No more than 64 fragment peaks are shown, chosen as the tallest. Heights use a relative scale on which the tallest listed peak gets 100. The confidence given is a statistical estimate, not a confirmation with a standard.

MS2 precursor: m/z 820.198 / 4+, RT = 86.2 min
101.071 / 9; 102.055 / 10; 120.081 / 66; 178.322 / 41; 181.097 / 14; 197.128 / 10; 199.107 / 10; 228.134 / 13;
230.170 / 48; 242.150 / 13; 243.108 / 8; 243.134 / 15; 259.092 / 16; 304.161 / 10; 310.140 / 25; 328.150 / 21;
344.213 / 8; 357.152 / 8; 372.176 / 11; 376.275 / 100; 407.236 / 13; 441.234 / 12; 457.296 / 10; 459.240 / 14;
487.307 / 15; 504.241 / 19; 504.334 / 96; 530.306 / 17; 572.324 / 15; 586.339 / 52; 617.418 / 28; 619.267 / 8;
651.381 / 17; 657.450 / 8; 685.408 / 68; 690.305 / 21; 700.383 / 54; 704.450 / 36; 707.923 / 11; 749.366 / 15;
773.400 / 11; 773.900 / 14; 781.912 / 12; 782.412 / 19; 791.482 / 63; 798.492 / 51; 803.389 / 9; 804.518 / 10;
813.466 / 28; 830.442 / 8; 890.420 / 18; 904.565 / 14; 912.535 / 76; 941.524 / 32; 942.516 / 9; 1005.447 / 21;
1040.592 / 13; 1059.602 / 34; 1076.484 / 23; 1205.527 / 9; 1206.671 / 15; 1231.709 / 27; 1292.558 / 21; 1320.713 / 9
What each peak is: {"376.275": "y1 +K[TMT6plex]", "504.334": "y2 +Q", "617.418": "y3 +L", "704.450": "y4 +S", "791.482": "y5 +S", "904.565": "y6 +I", "1231.709": "y9 +PTQ[Deamidated]", "344.213": "b1 +[TMT6plex]-N", "457.296": "b2 +L", "586.339": "b3 +E", "685.408": "b4 +V", "798.492": "b5 +L", "912.535": "b6 +N", "1059.602": "b7 +F", "1206.671": "b8 +F", "1320.713": "b9 +N", "487.307": "y2-NH3", "181.097": "int(PT-H2O)", "199.107": "int(PT)", "228.134": "int(LN)", "242.150": "int(QI)", "243.108": "int(NQ)", "243.134": "int(LE)", "259.092": "int(EE)", "310.140": "int(PTQ[Deamidated]-H2O)", "328.150": "int(PTQ[Deamidated])", "357.152": "int(NNQ)", "372.176": "int(IEE)", "441.234": "int(ELPT)", "101.071": "Q immonium", "102.055": "E immonium", "120.081": "F immonium", "230.170": "tag ion"}
Suggested sequence: [TMT6plex]-NLEVLNFFNNQIEELPTQ[Deamidated]ISSLQK[TMT6plex] - 65% / [TMT6plex]-NLEVLNFFNNQIEELPTQISSLQK[TMT6plex] isolated at M+1 - 25%
Source protein: Ras suppressor protein 1 (Rsu1, Q01730)
Protein positions: 64-87
Organism: Mus musculus
Neutral mass: 3276.763 Da

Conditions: Organism: Mus musculus. Conditions of this sample: strain: C57BL/6J; material: quadriceps muscle; extract: TiO2 phosphopeptide enrichment (acetyl-lysine flow-through); sex: female; mixed groups: young, aged, aged + Corylin, pooled reference. The enzyme used for digestion was trypsin. The mass spectrometer used for acquisition was Orbitrap Fusion Lumos.